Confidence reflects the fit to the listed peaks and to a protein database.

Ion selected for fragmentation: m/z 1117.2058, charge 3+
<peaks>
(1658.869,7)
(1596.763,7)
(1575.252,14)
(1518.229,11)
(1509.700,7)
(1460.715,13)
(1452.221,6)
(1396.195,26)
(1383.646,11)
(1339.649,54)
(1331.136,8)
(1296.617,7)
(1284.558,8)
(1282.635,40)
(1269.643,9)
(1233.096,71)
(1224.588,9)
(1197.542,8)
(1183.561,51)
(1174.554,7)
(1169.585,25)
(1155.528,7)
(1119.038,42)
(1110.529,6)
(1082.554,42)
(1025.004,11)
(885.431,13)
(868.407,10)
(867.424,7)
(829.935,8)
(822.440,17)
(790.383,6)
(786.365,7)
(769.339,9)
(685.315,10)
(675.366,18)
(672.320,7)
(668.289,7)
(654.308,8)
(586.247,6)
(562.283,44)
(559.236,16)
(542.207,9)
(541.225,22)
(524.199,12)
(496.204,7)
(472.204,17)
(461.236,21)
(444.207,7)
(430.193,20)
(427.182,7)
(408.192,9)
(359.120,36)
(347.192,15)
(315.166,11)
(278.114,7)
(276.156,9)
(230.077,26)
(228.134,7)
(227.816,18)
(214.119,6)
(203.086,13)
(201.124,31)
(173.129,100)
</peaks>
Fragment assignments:
y2 +EK: 276.156
y3 +A: 347.192
y4 +N: 461.236
y5 +T: 562.283
y6 +I: 675.366
y7 +F: 822.440
y9 +PY: 1082.554
y10 +S: 1169.585
y14: 1658.869
y14²⁺: 829.935
y17²⁺ +QFD: 1025.004
y19²⁺ +GM: 1119.038
y20²⁺ +E: 1183.561
y21²⁺ +V: 1233.096
y22²⁺ +V: 1282.635
y23²⁺ +N: 1339.649
y24²⁺ +L: 1396.195
y25²⁺ +E: 1460.715
y26²⁺ +D: 1518.229
y27²⁺ +N: 1575.252
b2 +SI: 201.124
b3 +N: 315.166
b4 +D: 430.193
b5 +E: 559.236
b6 +L: 672.320
b7 +N: 786.365
b8 +V: 885.431
y4-NH3: 444.207
y19-NH3²⁺: 1110.529
y21-NH3²⁺: 1224.588
y23-NH3²⁺: 1331.136
b5-H2O: 541.225
b5-NH3: 542.207
b6-H2O: 654.308
b7-NH3: 769.339
b8-H2O: 867.424
b8-NH3: 868.407
b21-NH3²⁺: 1174.554
a2: 173.129
int. NV: 214.119
int. IN: 228.134
int. ND: 230.077
int. NDE: 359.120
int. PYF: 408.192
int. INDE: 472.204
Proposed peptide: SINDELNVVEGMQFDRGYLSPYFITNAEK
Confidence in the match: high
Modifications: none
Formula: C149H225N37O49S
Error: -0.5 ppm
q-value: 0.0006
Protein: Chaperonin GroEL (groEL, O69289)
Position in protein: 181-209
Organism: Campylobacter jejuni

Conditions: Proteolysis: trypsin. Spectrometer: Orbitrap Exploris 240.